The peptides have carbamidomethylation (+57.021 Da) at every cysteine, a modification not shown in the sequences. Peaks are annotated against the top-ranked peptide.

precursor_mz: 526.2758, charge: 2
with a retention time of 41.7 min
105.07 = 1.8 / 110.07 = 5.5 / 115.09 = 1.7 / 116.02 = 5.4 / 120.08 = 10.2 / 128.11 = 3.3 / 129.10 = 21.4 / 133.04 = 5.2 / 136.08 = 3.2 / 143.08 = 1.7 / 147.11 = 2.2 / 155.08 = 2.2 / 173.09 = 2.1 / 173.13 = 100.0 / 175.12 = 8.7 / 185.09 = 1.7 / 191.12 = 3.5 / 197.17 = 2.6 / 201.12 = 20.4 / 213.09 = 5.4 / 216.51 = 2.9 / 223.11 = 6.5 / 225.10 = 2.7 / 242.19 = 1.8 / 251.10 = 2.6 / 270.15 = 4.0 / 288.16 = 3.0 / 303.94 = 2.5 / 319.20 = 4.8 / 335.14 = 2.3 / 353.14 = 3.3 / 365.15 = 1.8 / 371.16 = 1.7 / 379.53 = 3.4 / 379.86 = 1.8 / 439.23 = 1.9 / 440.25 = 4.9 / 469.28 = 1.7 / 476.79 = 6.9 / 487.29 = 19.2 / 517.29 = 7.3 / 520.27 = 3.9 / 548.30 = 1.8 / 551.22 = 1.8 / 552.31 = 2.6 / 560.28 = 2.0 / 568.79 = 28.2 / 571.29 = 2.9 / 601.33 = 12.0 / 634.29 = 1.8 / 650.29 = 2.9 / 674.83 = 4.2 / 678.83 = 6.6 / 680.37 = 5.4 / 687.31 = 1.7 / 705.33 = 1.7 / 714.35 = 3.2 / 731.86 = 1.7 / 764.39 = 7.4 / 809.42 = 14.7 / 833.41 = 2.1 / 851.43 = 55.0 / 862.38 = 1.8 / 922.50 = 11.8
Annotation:
  129.10 y1-H2O
  136.08 immonium Y
  147.11 y1
  155.08 internal AT-H2O
  173.09 internal AT
  173.13 a2
  201.12 b2
  223.11 internal SY-CO
  251.10 internal SY
  270.15 b3-H2O
  288.16 b3
  319.20 y3
  365.15 internal SYN
  469.28 y5-H2O
  487.29 y5
  601.33 y6
  764.39 y7
  833.41 y8-H2O
  851.43 y8
Possible sequences:
* SISYNPATAK 0.99
PTMs: none | Error: +2.3 ppm | Bond coverage: 6 of 9 | Source protein: Carbonic anhydrase 1 (Ca1, P13634) | Termini: one end was not made by the enzyme | Order not fixed by the main ion series: S1-I2, P6-A7, T8-A9

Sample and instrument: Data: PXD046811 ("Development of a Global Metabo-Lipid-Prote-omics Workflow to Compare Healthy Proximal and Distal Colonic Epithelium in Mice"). The sample was sourced from Mus musculus. The digesting enzyme was trypsin. Mass spectrometer Q Exactive HF-X, fragmentation HCD.